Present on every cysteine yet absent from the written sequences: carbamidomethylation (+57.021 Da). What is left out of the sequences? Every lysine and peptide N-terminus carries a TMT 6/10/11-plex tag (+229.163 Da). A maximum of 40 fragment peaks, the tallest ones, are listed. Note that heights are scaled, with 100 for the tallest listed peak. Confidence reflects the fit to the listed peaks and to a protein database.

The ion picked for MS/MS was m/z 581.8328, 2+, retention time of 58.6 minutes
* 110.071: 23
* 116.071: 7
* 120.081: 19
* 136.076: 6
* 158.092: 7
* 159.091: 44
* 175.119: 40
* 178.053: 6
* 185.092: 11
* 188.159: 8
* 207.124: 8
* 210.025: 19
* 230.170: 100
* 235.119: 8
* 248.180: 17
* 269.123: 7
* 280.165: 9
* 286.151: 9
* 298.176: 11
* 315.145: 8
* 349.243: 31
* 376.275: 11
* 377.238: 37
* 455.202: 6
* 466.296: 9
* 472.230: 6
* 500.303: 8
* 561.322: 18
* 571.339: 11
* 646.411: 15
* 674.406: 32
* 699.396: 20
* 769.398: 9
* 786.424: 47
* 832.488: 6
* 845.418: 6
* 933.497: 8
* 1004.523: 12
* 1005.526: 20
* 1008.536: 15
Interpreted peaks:
ion	m/z
imm. F	120.08
y(1)-NH3	158.09
imm. W	159.09
y(1)	175.12
internal PS	185.09
intact tag	230.17
internal PSL-H2O	280.17
y(2)-NH3	286.15
internal PSL	298.18
internal WQ	315.15
a(1)	349.24
b(1)	377.24
y(3)-NH3	472.23
b(3)	561.32
a(4)	646.41
b(4)	674.41
y(6)-NH3	769.40
y(6)	786.42
Shortlist:
- FPSLWQR 98%
Chemical formula: C53[13C]4H84N13[15N]O12; Theoretical neutral mass: 1161.6498 Da; Bond coverage: 4 of 6; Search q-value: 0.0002; Residues whose order the peaks leave open: P2-S3, W5-Q6

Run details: The protease here was trypsin.